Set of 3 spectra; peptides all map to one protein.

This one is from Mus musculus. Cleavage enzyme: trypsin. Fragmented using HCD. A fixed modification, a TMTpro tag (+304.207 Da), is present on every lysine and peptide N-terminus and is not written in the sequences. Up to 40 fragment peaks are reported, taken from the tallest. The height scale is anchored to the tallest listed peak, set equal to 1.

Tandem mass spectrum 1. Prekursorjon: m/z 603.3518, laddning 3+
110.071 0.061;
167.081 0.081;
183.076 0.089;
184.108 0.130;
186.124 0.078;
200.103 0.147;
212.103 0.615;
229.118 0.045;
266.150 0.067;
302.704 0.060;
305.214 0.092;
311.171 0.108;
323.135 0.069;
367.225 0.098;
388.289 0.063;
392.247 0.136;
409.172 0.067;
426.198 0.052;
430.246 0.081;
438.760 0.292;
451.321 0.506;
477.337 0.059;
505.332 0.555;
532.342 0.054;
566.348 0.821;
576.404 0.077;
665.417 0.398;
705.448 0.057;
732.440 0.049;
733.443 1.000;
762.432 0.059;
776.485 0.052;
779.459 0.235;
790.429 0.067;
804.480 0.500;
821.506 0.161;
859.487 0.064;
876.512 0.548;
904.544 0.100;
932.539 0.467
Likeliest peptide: SLVEAQPNVDK
Probability correct: 99%
Lower-ranked matches: n/a
Fragment ions: [(733.443, "b4"), (566.348, "y2"), (212.103, "internal-PN"), (505.332, "b2"), (876.512, "y5"), (451.321, "y1"), (804.480, "b5"), (932.539, "b6"), (665.417, "y3"), (438.760, "y5 2+"), (779.459, "y4"), (200.103, "internal-AQ"), (392.247, "b1"), (184.108, "internal-PN-CO"), (311.171, "internal-PNV"), (904.544, "a6"), (305.214, "cleaved tag"), (430.246, "y5-NH3 2+"), (576.404, "a3"), (859.487, "y5-NH3"), (477.337, "a2"), (762.432, "y4-NH3"), (705.448, "a4"), (426.198, "internal-EAQP"), (776.485, "a5"), (229.118, "internal-VE")]

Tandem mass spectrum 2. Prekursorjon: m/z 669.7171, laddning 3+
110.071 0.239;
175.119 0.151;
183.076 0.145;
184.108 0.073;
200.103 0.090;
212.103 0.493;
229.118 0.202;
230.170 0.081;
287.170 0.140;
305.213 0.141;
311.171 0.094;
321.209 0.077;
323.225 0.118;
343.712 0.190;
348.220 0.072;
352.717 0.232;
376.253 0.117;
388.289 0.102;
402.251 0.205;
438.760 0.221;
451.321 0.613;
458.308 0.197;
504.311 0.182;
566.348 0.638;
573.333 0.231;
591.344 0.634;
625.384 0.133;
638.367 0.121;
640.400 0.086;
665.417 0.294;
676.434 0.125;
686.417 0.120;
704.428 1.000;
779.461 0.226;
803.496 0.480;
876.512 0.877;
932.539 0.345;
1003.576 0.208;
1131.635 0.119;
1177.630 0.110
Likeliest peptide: AQSLVEAQPNVDK
Probability correct: 99%
Lower-ranked matches: n/a
Fragment ions: [(704.428, "b4"), (876.512, "y5"), (566.348, "y2"), (591.344, "b3"), (451.321, "y1"), (212.103, "internal-PN"), (803.496, "b5"), (932.539, "b6"), (665.417, "y3"), (573.333, "b3-H2O"), (779.461, "y4"), (438.760, "y5 2+"), (1003.576, "b7"), (229.118, "internal-VE"), (504.311, "b2"), (305.213, "cleaved tag"), (676.434, "a4"), (686.417, "b4-H2O"), (1131.635, "b8"), (376.253, "b1"), (311.171, "internal-PNV"), (200.103, "internal-AQ"), (184.108, "internal-PN-CO")]

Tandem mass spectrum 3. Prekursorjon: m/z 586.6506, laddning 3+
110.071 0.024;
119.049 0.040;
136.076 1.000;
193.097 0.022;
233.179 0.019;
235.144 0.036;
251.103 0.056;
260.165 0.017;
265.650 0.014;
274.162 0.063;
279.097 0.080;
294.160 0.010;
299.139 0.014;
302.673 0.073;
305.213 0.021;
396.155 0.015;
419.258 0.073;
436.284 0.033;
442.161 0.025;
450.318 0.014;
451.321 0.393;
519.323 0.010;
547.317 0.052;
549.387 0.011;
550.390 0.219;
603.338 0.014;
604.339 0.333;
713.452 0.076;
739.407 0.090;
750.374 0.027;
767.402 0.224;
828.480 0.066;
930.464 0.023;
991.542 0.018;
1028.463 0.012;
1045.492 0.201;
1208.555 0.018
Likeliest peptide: NQGYYDYVK
Probability correct: 99%
Lower-ranked matches: n/a
Fragment ions: [(136.076, "Imm-Y"), (451.321, "y1"), (604.339, "b3"), (767.402, "b4"), (550.390, "y2"), (1045.492, "b6"), (739.407, "a4"), (279.097, "internal-YD"), (713.452, "y3"), (419.258, "b1"), (828.480, "y4"), (251.103, "internal-YD-CO"), (547.317, "b2"), (750.374, "b4-NH3"), (442.161, "internal-YYD"), (930.464, "b5"), (305.213, "cleaved tag"), (991.542, "y5"), (1208.555, "b7"), (1028.463, "b6-NH3"), (519.323, "a2")]

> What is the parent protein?
2-oxoglutarate dehydrogenase complex component E1 (Ogdh, Q60597).

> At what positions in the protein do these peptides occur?
AQSLVEAQPNVDK (110-122), SLVEAQPNVDK (112-122), NQGYYDYVK (962-970).

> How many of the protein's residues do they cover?
Covered residues: 22/1023 (2%).